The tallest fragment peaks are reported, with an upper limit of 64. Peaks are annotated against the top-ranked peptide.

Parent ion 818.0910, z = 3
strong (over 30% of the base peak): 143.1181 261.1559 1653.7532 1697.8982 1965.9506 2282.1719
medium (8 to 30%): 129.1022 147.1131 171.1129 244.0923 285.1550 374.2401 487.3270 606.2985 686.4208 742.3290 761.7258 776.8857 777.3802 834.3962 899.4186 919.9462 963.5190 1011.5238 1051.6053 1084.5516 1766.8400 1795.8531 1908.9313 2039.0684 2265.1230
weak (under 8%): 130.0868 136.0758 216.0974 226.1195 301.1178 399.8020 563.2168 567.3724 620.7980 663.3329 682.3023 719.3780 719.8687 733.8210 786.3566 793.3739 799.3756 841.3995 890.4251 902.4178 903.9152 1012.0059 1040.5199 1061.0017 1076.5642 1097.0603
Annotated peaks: 147.1131 is y1 +K | 261.1559 is y2 +N | 374.2401 is y3 +L | 487.3270 is y4 +L | 686.4208 is y6 +AQ | 1051.6053 is y9 +HDI | 719.3780 is y12++ +RDD | 1697.8982 is y14 +IF | 2039.0684 is y17 +NNL | 1084.5516 is y18++ +E | 2282.1719 is y19 +N | 171.1129 is b2 +GI | 285.1550 is b3 +N | 1653.7532 is b14 | 1766.8400 is b15 +I | 1965.9506 is b17 +AQ | 129.1022 is y1-H2O | 130.0868 is y1-NH3 | 1011.5238 is y17-NH3++ | 2265.1230 is y19-NH3 | 143.1181 is a2 | 216.0974 is int NE-CO | 244.0923 is int NE
Proposed peptides:
  GINENNLIFRDDHDIAQLLNK, almost certain, 99%
Modified residues: none | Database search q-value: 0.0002 | Protein: Exopolyphosphatase PRUNE1 (LOC113491632, A0A7E5V895) | Position in protein: 97-117 | Measured neutral mass: 2451.251 Da

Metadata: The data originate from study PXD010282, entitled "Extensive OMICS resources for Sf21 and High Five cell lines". The study covers Spodoptera frugiperda and Trichoplusia ni. The sample: strain: High Five; material: cells; extract: tryptic peptides, high pH reversed-phase prefractionated; method: MaxQuant Andromeda peak list, HCD FTMS. The protein sample was treated with trypsin for digestion. Fragment m/z values are singly charged equivalents where a charge could be assigned, and as recorded otherwise.